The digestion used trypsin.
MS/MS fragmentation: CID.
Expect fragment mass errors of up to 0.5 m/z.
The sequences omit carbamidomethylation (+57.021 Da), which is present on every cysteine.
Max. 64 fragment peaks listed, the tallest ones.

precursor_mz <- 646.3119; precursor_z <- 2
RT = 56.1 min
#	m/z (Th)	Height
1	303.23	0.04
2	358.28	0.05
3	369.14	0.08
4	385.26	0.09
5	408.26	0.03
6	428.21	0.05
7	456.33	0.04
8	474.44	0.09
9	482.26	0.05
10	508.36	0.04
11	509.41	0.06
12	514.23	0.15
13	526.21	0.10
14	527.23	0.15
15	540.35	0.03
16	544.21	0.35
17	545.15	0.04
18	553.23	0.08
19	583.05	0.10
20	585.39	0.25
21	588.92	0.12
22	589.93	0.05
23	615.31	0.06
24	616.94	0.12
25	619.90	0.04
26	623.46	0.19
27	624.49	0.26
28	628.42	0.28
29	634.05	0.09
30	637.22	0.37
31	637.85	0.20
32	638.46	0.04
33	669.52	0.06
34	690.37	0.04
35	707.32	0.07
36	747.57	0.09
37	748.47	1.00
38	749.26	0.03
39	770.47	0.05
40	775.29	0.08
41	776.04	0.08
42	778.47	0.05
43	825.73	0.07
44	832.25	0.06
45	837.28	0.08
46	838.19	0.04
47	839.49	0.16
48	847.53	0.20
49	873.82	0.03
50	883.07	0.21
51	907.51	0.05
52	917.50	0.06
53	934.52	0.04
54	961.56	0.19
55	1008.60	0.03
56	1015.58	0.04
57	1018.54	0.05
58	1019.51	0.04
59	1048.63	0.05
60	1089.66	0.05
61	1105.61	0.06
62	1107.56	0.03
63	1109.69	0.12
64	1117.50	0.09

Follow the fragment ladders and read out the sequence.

A neutral mass of 1290.609 Da follows from the precursor at m/z 646.3119 with charge 2+.

Beginning at water plus a proton (19.018), read the y ions from the C-terminus:
y(n) 385.26: +366.24 = an unresolved gap
y(n) 514.23: +128.97 = E
y(n) 585.39: +71.16 = A
y(n) 748.47: +163.08 = Y
y(n) 847.53: +99.06 = V
y(n) 961.56: +114.03 = N
y(n) 1048.63: +87.07 = S
y(n) 1105.61: +56.98 = G
Subtract the last y ion from the whole peptide (MH+): 186.01 = a gap that may be W, or A + D, or E + G, or S + V (this step gives no order)

b ions: N-terminus first, starting mass one proton (1.007):
b(n) 544.21: +543.20 = an unresolved gap
b(n) 707.32: +163.11 = Y
b(n) 778.47: +71.15 = A
b(n) 907.51: +129.04 = E
b(n) 1008.60: +101.09 = T
b(n) 1107.56: +98.96 = V
Step from the last b ion to MH+ less water: 166.05 = an unresolved gap

Together the steps give (186.01 Da)GSNVYAETV(166.05 Da), with each open stretch written as its mass.

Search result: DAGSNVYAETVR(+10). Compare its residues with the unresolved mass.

Gap 186.01 -> DA (186.064)
Gap 166.05 -> R(+10) (166.109)
The whole peptide comes to 1290.608 Da, against 1290.609 measured.

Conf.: 0.99
Peak labels:
- y3, 385.26
- y4, 514.23
- y5, 585.39
- y6, 748.47
- y7, 847.53
- y8, 961.56
- y9, 1048.63
- y10, 1105.61
- y11 2+, 588.92
- b6, 544.21
- b7, 707.32
- b8, 778.47
- b9, 907.51
- b10, 1008.60
- b11, 1107.56
- b5-NH3, 428.21
- b6-H2O, 526.21
- b6-NH3, 527.23
- b7-NH3, 690.37
- b11-H2O, 1089.66
- a4, 303.23
- precursor-H2O 2+, 637.22
- b6 isotope, 545.15